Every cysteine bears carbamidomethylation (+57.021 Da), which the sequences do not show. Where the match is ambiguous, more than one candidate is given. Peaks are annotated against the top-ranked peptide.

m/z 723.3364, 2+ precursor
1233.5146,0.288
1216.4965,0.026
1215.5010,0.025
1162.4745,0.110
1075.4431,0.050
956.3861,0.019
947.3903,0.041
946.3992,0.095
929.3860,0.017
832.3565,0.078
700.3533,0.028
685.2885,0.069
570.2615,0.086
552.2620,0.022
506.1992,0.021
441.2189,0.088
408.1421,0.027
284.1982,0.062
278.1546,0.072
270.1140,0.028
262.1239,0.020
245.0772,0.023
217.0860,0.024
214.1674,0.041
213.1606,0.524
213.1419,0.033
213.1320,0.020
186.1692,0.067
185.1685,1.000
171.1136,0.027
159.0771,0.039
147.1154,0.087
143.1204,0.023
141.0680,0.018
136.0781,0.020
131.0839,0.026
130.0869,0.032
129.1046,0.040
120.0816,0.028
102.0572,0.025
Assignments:
m/z 147.1154: y1 +K
m/z 278.1546: y2 +M
m/z 441.2189: y3 +Y
m/z 570.2615: y4 +E
m/z 685.2885: y5 +D
m/z 832.3565: y6 +F
m/z 946.3992: y7 +N
m/z 1075.4431: y8 +E
m/z 1162.4745: y9 +S
m/z 1233.5146: y10 +A
m/z 213.1606: b2 +LV
m/z 284.1982: b3 +A
m/z 130.0869: y1-NH3
m/z 1215.5010: y10-H2O
m/z 1216.4965: y10-NH3
m/z 185.1685: a2
m/z 141.0680: internal AS-H2O
m/z 159.0771: internal AS
m/z 171.1136: internal VA
m/z 245.0772: internal DE
m/z 408.1421: internal DEY
m/z 120.0816: imm F
m/z 136.0781: imm Y
Peptide matches:
1) LVASENFDEYMK: 99%
PTMs: none | Matched intensity: 85% | Measured neutral mass: 1444.658 Da | Residues whose order the peaks leave open: L1-V2

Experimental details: The proteins had been digested by trypsin. Acquisition was done on Q Exactive HF.